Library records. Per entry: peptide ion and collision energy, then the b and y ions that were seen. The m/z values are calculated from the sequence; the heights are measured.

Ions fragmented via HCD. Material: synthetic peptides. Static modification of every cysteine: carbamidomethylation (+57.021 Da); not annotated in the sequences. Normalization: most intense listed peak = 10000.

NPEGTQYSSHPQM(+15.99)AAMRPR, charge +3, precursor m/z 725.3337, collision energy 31
BEGIN PEAKS
m_z:175.119 intensity:900 annotation:y1
m_z:212.103 intensity:3601 annotation:b2
m_z:341.146 intensity:2500 annotation:b3
m_z:398.167 intensity:700 annotation:b4
m_z:537.271 intensity:3301 annotation:y9++
m_z:605.800 intensity:1500 annotation:y10++
m_z:649.316 intensity:2700 annotation:y11++
m_z:692.832 intensity:4700 annotation:y12++
m_z:774.364 intensity:6899 annotation:y13++
m_z:838.393 intensity:3301 annotation:y14++
m_z:888.917 intensity:1100 annotation:y15++
m_z:917.428 intensity:10000 annotation:y16++
m_z:981.949 intensity:2500 annotation:y17++
m_z:1030.475 intensity:600 annotation:y18++
END PEAKS

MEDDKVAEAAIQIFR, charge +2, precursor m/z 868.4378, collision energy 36
BEGIN PEAKS
m_z:175.119 intensity:1300 annotation:y1
m_z:261.090 intensity:1700 annotation:b2
m_z:322.187 intensity:500 annotation:y2
m_z:376.117 intensity:900 annotation:b3
m_z:435.271 intensity:300 annotation:y3
m_z:491.144 intensity:1300 annotation:b4
m_z:563.330 intensity:800 annotation:y4
m_z:619.239 intensity:500 annotation:b5
m_z:676.414 intensity:600 annotation:y5
m_z:718.308 intensity:1400 annotation:b6
m_z:747.451 intensity:1300 annotation:y6
m_z:789.345 intensity:300 annotation:b7
m_z:818.488 intensity:2900 annotation:y7
m_z:947.531 intensity:2600 annotation:y8
m_z:1018.568 intensity:10000 annotation:y9
m_z:1117.636 intensity:4900 annotation:y10
m_z:1245.731 intensity:500 annotation:y11
m_z:1360.758 intensity:200 annotation:y12
m_z:1475.785 intensity:300 annotation:y13
END PEAKS

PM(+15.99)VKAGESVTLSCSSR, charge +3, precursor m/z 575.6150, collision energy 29
BEGIN PEAKS
m_z:175.119 intensity:400 annotation:y1
m_z:245.095 intensity:800 annotation:b2
m_z:255.110 intensity:100 annotation:y4++
m_z:262.151 intensity:300 annotation:y2
m_z:298.626 intensity:500 annotation:y5++
m_z:344.164 intensity:500 annotation:b3
m_z:349.183 intensity:800 annotation:y3
m_z:355.169 intensity:500 annotation:y6++
m_z:365.184 intensity:400 annotation:b7++
m_z:405.692 intensity:500 annotation:y7++
m_z:408.700 intensity:1100 annotation:b8++
m_z:455.227 intensity:100 annotation:y8++
m_z:458.234 intensity:1600 annotation:b9++
m_z:472.259 intensity:300 annotation:b4
m_z:508.758 intensity:1500 annotation:b10++
m_z:509.214 intensity:2200 annotation:y4
m_z:543.296 intensity:500 annotation:b5
m_z:565.300 intensity:500 annotation:b11++
m_z:596.246 intensity:10000 annotation:y5
m_z:600.317 intensity:200 annotation:b6
m_z:608.816 intensity:200 annotation:b12++
m_z:691.341 intensity:400 annotation:y13++
m_z:709.330 intensity:5098 annotation:y6
m_z:729.360 intensity:700 annotation:b7
m_z:740.875 intensity:400 annotation:y14++
m_z:810.377 intensity:7598 annotation:y7
m_z:814.393 intensity:700 annotation:y15++
m_z:816.392 intensity:900 annotation:b8
m_z:909.446 intensity:600 annotation:y8
m_z:915.460 intensity:900 annotation:b9
m_z:996.478 intensity:300 annotation:y9
m_z:1016.508 intensity:600 annotation:b10
END PEAKS

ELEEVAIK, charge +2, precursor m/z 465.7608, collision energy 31
BEGIN PEAKS
m_z:147.113 intensity:7202 annotation:y1
m_z:215.655 intensity:100 annotation:y4++
m_z:243.134 intensity:1200 annotation:b2
m_z:260.197 intensity:4900 annotation:y2
m_z:331.234 intensity:8999 annotation:y3
m_z:372.177 intensity:300 annotation:b3
m_z:401.239 intensity:200 annotation:y7++
m_z:430.302 intensity:5898 annotation:y4
m_z:559.345 intensity:6201 annotation:y5
m_z:688.388 intensity:10000 annotation:y6
m_z:801.472 intensity:800 annotation:y7
END PEAKS

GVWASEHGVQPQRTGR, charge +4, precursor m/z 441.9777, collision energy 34
BEGIN PEAKS
m_z:157.097 intensity:1600 annotation:b2
m_z:175.119 intensity:700 annotation:y1
m_z:232.140 intensity:200 annotation:y2
m_z:333.188 intensity:500 annotation:y3
m_z:343.176 intensity:100 annotation:b3
m_z:357.704 intensity:1300 annotation:y6++
m_z:379.207 intensity:4500 annotation:y10+++
m_z:421.733 intensity:900 annotation:y7++
m_z:422.222 intensity:900 annotation:y11+++
m_z:451.232 intensity:2500 annotation:y12+++
m_z:471.267 intensity:1200 annotation:y8++
m_z:474.911 intensity:4099 annotation:y13+++
m_z:478.241 intensity:100 annotation:b13+++
m_z:499.778 intensity:10000 annotation:y9++
m_z:530.931 intensity:100 annotation:b15+++
m_z:536.938 intensity:700 annotation:y14+++
m_z:568.308 intensity:6099 annotation:y10++
m_z:632.829 intensity:2000 annotation:y11++
m_z:676.345 intensity:5898 annotation:y12++
m_z:711.863 intensity:3799 annotation:y13++
m_z:714.401 intensity:500 annotation:y6
m_z:716.858 intensity:100 annotation:b13++
m_z:842.459 intensity:300 annotation:y7
m_z:998.549 intensity:200 annotation:y9
END PEAKS

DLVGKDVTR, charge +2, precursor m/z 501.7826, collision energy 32
BEGIN PEAKS
m_z:175.119 intensity:600 annotation:y1
m_z:229.118 intensity:4199 annotation:b2
m_z:276.167 intensity:200 annotation:y2
m_z:309.682 intensity:400 annotation:y5++
m_z:328.187 intensity:400 annotation:b3
m_z:338.193 intensity:1200 annotation:y6++
m_z:375.235 intensity:1200 annotation:y3
m_z:385.208 intensity:100 annotation:b4
m_z:387.727 intensity:3799 annotation:y7++
m_z:444.269 intensity:900 annotation:y8++
m_z:490.262 intensity:2100 annotation:y4
m_z:618.357 intensity:1100 annotation:y5
m_z:628.330 intensity:200 annotation:b6
m_z:675.378 intensity:10000 annotation:y6
m_z:774.447 intensity:3999 annotation:y7
END PEAKS

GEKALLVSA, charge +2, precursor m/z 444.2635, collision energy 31
BEGIN PEAKS
m_z:177.087 intensity:10000 annotation:y2
m_z:187.071 intensity:300 annotation:b2
m_z:276.155 intensity:400 annotation:y3
m_z:315.166 intensity:600 annotation:b3
m_z:386.203 intensity:1200 annotation:b4
m_z:499.287 intensity:2700 annotation:b5
m_z:612.372 intensity:4600 annotation:b6
m_z:701.456 intensity:200 annotation:y7
m_z:711.440 intensity:2100 annotation:b7
m_z:798.472 intensity:200 annotation:b8
END PEAKS

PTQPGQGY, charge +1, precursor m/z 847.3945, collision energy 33
BEGIN PEAKS
m_z:182.081 intensity:300 annotation:y1
m_z:327.166 intensity:1100 annotation:b3
m_z:367.161 intensity:700 annotation:y3
m_z:424.183 intensity:200 annotation:y4
m_z:481.241 intensity:300 annotation:b5
m_z:521.235 intensity:10000 annotation:y5
m_z:609.299 intensity:400 annotation:b6
m_z:649.294 intensity:200 annotation:y6
END PEAKS

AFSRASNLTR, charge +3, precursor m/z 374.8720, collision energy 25
BEGIN PEAKS
m_z:175.119 intensity:400 annotation:y1
m_z:219.113 intensity:300 annotation:b2
m_z:276.167 intensity:500 annotation:y2
m_z:389.251 intensity:300 annotation:y3
m_z:409.236 intensity:100 annotation:y7++
m_z:452.752 intensity:10000 annotation:y8++
m_z:503.294 intensity:200 annotation:y4
m_z:526.286 intensity:4500 annotation:y9++
m_z:590.326 intensity:100 annotation:y5
m_z:661.363 intensity:200 annotation:y6
m_z:734.358 intensity:200 annotation:b7
END PEAKS